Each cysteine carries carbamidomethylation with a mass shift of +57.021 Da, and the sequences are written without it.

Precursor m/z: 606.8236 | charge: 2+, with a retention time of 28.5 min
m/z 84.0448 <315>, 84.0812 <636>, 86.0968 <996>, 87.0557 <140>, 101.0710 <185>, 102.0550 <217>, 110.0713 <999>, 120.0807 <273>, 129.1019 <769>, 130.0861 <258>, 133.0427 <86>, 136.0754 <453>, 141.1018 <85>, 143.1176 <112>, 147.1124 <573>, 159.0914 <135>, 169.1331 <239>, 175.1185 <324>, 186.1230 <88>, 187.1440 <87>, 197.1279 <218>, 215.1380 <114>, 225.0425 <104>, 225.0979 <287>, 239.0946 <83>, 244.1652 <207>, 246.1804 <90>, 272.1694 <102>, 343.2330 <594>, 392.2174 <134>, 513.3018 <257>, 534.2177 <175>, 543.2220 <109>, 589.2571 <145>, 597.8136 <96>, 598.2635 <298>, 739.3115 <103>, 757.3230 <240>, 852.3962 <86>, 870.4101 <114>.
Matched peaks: {"147.11": "y1 +K", "246.18": "y2 +V", "343.23": "y3 +P", "225.10": "b2 +HS", "757.32": "b8", "870.41": "b9 +I", "129.10": "y1-H2O", "130.09": "y1-NH3", "739.31": "b8-H2O", "852.40": "b9-H2O", "597.81": "precursor-H2O²⁺", "169.13": "PV-CO internal", "197.13": "PV internal", "84.08": "immonium K-NH3", "86.10": "immonium L/I", "110.07": "immonium H", "120.08": "immonium F"}
Best hit: HSFGADAAIPVK
How sure: fairly confident, 90%
Modifications: none
Elemental formula: C55H85N15O16
Bond coverage: 5 of 11
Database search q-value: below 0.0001
From protein: enoyl-CoA hydratase (PHATRDRAFT_35240, B7FXY5)
Protein positions: 270-281
Species: Phaeodactylum tricornutum
Precursor neutral mass: 1211.633 Da
Residues whose order the peaks leave open: H1-S2, F3-A8

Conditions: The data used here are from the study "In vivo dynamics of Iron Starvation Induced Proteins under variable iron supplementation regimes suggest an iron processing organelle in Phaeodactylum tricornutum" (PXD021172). The specimen is from Phaeodactylum tricornutum. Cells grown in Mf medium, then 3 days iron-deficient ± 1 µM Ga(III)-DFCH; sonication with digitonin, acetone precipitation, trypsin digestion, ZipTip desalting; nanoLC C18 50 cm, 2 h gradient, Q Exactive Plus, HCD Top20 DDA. Cleavage enzyme: trypsin. MS instrument: Q Exactive Plus.